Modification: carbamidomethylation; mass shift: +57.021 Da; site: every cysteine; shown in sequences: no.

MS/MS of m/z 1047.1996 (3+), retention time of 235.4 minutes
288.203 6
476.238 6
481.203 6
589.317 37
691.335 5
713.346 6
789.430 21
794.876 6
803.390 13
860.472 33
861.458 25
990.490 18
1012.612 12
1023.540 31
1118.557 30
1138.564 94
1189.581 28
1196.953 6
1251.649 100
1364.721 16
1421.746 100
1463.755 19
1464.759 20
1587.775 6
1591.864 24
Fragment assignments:
476.238 y4
481.203 b4
589.317 y5
691.335 b6
789.430 y7
794.876 b17-NH3++
803.390 b17++
860.472 y8
861.458 b8
990.490 b9
1023.540 y9
1118.557 b11
1138.564 y10
1189.581 b12
1251.649 y11
1364.721 y12
1421.746 y13
1591.864 y15
Shortlist:
* EVHDPLGLEGAAGSSQGLGLLDYATVLEAEK (confidence 0.99)
Elemental formula: C137H219N35O49 | Mass error: +1.6 ppm | Bonds covered: 17 of 30 | Source protein: Cobyric acid synthase (cobQ, Q88M97) | Location: 338-368

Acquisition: organism=Pseudomonas putida KT2440. Conditions of this sample: strain: PaW85 (KT2440 isogenic); material: whole cells; genotype: wild type; medium: M9 glucose + casamino acids; time: mid-log phase. Peptides were generated by digestion with trypsin. Data acquired on LTQ Orbitrap XL.